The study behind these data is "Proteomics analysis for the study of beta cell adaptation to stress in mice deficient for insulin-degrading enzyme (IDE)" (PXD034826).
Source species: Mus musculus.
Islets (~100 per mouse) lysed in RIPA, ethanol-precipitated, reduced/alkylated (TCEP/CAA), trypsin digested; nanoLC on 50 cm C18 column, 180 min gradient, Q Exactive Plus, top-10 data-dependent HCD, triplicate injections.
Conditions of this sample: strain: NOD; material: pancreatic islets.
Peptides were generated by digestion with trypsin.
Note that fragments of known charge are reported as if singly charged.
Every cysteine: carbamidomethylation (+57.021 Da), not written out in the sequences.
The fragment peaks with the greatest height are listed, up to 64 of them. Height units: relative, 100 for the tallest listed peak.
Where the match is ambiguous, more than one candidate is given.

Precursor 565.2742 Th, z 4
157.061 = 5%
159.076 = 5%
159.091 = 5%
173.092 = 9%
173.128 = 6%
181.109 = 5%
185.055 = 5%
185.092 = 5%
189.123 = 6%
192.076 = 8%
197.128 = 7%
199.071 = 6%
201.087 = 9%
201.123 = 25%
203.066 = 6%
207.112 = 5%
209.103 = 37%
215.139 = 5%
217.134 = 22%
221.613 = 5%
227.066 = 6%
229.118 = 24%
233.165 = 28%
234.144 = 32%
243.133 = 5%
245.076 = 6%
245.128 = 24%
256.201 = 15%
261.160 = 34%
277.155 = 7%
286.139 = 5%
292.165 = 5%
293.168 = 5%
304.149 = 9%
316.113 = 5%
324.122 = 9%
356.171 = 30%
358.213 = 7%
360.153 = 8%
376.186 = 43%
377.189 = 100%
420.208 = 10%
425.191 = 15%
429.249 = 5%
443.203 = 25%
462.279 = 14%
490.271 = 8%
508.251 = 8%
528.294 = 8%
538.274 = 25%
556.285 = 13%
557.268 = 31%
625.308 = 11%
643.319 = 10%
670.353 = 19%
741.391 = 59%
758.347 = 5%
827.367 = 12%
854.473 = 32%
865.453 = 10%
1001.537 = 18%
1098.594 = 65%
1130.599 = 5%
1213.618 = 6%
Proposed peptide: AHFSISN(+0.98)SAEDPFIAIHADSK
Certainty: 0.98
Lower-ranked matches: -
Mods: deamidation on N7 | Chemical formula: C100H148N26O34 | Theoretical neutral mass: 2257.0651 Da | Neutral mass: 2257.068 Da | Order not shown by the fragments: A1-H2, S8-E10, A18-D19, S20-K21
Explained peaks:
1098.594	y10
741.391	y7
209.103	b2
261.160	int. FI
234.144	y2
854.473	y8
557.268	y5
356.171	b3
233.165	int. FI-28
201.123	int. SI
443.203	b4
538.274	b5-18
245.128	int. PF
217.134	int. PF-28
670.353	y6
1001.537	y9
425.191	b4-18
556.285	b5
827.367	b8-18
625.308	b6-18
643.319	b6
420.208	y4
173.092	int. AE-28
201.087	int. AE
360.153	int. DPF
528.294	a5
358.213	int. PFI
245.076	int. ED
203.066	int. SN(+0.98)
1213.618	y11
227.066	int. ED-18
173.128	int. SI-28
758.347	b7
316.113	int. AED
429.249	int. PFIA
159.076	int. SA
181.109	a2
185.055	int. SN(+0.98)-18